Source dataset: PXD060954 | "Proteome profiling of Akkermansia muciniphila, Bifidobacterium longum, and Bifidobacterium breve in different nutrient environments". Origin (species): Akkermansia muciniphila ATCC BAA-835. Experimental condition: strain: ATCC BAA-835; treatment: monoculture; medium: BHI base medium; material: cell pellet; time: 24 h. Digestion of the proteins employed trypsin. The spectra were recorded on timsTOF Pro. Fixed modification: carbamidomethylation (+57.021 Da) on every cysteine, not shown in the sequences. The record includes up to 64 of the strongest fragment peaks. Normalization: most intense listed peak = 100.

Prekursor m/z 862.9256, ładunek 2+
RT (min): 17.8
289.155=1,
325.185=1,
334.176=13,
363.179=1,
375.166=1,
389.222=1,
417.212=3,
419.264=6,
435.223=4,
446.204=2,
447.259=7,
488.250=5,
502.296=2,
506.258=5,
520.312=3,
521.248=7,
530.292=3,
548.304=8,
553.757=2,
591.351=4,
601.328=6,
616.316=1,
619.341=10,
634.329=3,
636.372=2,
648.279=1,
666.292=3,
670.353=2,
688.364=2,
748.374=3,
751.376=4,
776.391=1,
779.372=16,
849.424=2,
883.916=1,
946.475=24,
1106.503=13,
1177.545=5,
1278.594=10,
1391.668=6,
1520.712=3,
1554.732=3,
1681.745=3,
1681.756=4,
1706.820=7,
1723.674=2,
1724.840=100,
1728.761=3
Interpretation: LGYITACPTNLGTGMR
Certainty: possible
Lower-ranked matches: LGYLTACPTNLGTGMR, unlikely
Leucine and isoleucine cannot be told apart here.
Neutral mass: 1723.837 Da
Assignments for the first candidate:
363.18,y(3)
521.25,y(5)
634.33,y(6)
748.37,y(7)
849.42,y(8)
946.48,y(9)
1106.50,y(10)
553.76,y(10) 2+
1177.55,y(11)
1278.59,y(12)
1391.67,y(13)
1554.73,y(14)
334.18,b(3)
447.26,b(4)
548.30,b(5)
619.34,b(6)
779.37,b(7)
616.32,y(6)-H2O
530.29,b(5)-H2O
601.33,b(6)-H2O
419.26,a(4)
520.31,a(5)
591.35,a(6)
751.38,a(7)
1724.84,precursor
435.22,GYIT internal
446.20,ITAC internal